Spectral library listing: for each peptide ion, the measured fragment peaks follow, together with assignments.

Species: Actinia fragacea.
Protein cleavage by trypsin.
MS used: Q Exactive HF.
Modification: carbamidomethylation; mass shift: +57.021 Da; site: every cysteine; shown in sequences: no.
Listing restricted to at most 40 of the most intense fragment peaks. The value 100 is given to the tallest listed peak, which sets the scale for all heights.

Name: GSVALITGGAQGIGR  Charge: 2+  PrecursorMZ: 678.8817
116.070 8
120.081 32
129.102 21
133.060 11
136.075 63
147.112 20
171.112 8 internal-VA
175.118 27 y1
185.092 8
193.096 12
226.118 13 b3-H2O
228.133 18 internal-GIG
244.128 18 b3
244.165 57
304.128 12
311.170 16
315.165 26 b4
322.138 31
329.181 14 internal-ITGG
334.138 8
400.255 10 a5
410.238 15 b5-H2O
428.248 13 b5
579.250 11
658.360 12 y7
702.291 9
715.382 56 y8
741.312 8
742.310 14
816.429 100 y9
834.415 15
855.398 10
856.397 18
898.417 28
929.513 57 y10
1003.466 10
1004.467 11
1042.597 32 y11
1055.466 8
1113.634 8 y12
Chance of being right: 99%

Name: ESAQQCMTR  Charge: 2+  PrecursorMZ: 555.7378
101.071 23 imm(Q)
102.055 33 a1
110.071 46
127.050 16
129.102 70
131.081 21
133.042 28 imm(C(cam))
136.075 62
147.112 22
159.076 50
171.076 29
175.118 27 y1
199.071 31 b2-H2O
200.102 21
210.073 100
216.097 44
224.102 18
244.164 50
252.096 16
270.107 29 b3-H2O
276.165 22 y2
287.133 17 internal-SAQ
304.160 27
351.162 15
407.205 37 y3
407.589 16
567.236 84 y4
575.258 22
638.960 17
646.293 26
678.265 22 y5-NH3
695.295 96 y5
733.327 68
789.295 16
806.324 47 y6-NH3
823.341 35
870.434 27
894.386 37 y7
953.412 19
1010.433 25
Chance of being right: 99%

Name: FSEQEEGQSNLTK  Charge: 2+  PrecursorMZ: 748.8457
101.071 14 imm(Q)
102.055 27 imm(E)
110.071 11
120.081 100 imm(F)
129.066 10
129.102 15 y1-H2O
147.112 25 y1
175.118 20
189.087 9 internal-SE-CO
199.071 14 internal-SE-H2O
207.113 48 a2
217.081 14 internal-SE
217.097 37 b2-H2O
235.107 31 b2
240.097 39 internal-EQ-H2O
241.081 16
248.160 37 y2
258.108 29 internal-EQ
274.118 10
345.140 11 internal-SEQ
346.139 26 b3-H2O
361.243 13 y3
369.139 11
381.176 24
475.286 18 y4
558.268 17 y10-H2O^2+
562.319 39 y5
621.251 13 b5
690.375 13 y6
740.385 12
858.429 14 y8-H2O
859.409 11 y8-NH3
876.439 79 y8
987.465 17 y9-H2O
1005.483 86 y9
1116.517 35 y10-NH3
1133.535 24 y10
1244.574 11 y11-H2O
1262.581 24 y11
1349.612 18 y12
Chance of being right: 99%

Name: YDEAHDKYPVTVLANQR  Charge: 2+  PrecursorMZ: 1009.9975
110.071 9 imm(H)
175.119 6 y1
244.092 5
253.093 6 internal-HD
361.244 12
381.187 8 internal-HDK
390.209 7
468.210 5
508.204 5
524.306 18
588.241 13 a5
601.341 9 y5
603.278 7
616.233 19 b5
639.334 8
714.305 7
731.260 28 b6
732.320 21
750.327 7
767.386 5
770.913 11 y13^2+
775.357 5
801.454 7 y7
806.431 9 y14^2+
827.386 5
845.402 8
859.358 22 b7
870.955 20 y15^2+
991.513 35
994.428 5 a8
997.575 100 y9
1000.998 15 p-H2O^2+
1004.408 20 b8-H2O
1022.421 25 b8
1102.974 5
1160.640 42 y10
1288.728 25 y11
1403.764 32 y12
1531.754 6 b13
1540.831 6 y13
Chance of being right: 99%